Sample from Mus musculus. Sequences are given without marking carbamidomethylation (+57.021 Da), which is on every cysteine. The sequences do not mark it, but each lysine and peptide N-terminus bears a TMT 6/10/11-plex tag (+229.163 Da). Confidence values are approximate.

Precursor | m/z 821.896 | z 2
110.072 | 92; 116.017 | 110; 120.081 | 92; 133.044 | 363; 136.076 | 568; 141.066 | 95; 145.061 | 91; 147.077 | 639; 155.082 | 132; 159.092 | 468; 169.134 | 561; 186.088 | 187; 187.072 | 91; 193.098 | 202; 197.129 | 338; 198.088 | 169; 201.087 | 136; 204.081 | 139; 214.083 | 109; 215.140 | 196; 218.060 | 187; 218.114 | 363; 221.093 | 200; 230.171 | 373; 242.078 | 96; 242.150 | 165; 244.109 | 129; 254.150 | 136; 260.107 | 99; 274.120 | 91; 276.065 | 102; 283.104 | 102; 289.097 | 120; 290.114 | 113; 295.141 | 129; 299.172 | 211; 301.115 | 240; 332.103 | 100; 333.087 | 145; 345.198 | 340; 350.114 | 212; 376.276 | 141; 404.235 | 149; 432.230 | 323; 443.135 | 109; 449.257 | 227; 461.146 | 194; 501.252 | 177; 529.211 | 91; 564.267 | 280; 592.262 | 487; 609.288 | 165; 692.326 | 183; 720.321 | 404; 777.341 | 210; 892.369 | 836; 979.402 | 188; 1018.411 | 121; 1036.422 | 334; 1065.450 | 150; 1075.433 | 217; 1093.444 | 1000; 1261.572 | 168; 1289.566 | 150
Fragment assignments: -
Candidate: no reliable match